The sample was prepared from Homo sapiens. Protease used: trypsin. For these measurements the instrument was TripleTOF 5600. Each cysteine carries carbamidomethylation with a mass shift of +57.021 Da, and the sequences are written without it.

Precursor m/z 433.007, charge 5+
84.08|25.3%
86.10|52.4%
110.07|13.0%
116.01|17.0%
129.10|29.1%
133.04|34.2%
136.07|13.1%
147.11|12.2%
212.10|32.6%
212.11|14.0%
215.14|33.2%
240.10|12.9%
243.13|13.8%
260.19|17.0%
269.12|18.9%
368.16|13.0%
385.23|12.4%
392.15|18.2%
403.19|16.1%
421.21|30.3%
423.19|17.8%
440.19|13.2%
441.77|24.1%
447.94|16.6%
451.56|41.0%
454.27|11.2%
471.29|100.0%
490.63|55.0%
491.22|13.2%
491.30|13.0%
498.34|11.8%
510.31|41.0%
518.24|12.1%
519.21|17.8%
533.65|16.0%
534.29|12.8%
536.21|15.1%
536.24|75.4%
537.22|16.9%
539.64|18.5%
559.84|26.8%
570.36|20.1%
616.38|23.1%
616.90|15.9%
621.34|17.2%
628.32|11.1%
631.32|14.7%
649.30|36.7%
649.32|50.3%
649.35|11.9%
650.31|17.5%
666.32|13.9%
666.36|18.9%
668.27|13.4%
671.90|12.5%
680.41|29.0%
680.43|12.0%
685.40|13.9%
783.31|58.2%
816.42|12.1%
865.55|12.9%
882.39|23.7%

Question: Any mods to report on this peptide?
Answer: None to report.

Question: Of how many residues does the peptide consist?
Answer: It contains 18 residues.

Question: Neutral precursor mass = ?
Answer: A neutral mass of 2159.999 Da follows from (m/z − 1.00728) × 5.

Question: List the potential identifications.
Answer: KYEDICPSTHNMDVPNIK (secure)

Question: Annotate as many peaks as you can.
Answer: 86.10 is L/I immonium, 110.07 is H immonium, 136.07 is Y immonium, 147.11 is y1, 260.19 is y2, 403.19 is b3-18, 421.21 is b3, 440.19 is int. STHN, 451.56 is y12^3, 454.27 is y4-17, 471.29 is y4, 519.21 is b4-17, 536.24 is b4, 570.36 is y5, 628.32 is y11^2, 631.32 is b5-18, 649.32 is b5, 685.40 is y6, 816.42 is y7

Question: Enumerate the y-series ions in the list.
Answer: y1, y2, y4, y5, y6, y7, y11 and y12.

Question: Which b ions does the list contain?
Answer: b3, b4 and b5.

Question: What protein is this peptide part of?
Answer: Eukaryotic translation initiation factor 5A-1 (EIF5A, P63241), residues 68 to 85; number of other genes with the same peptide: 2.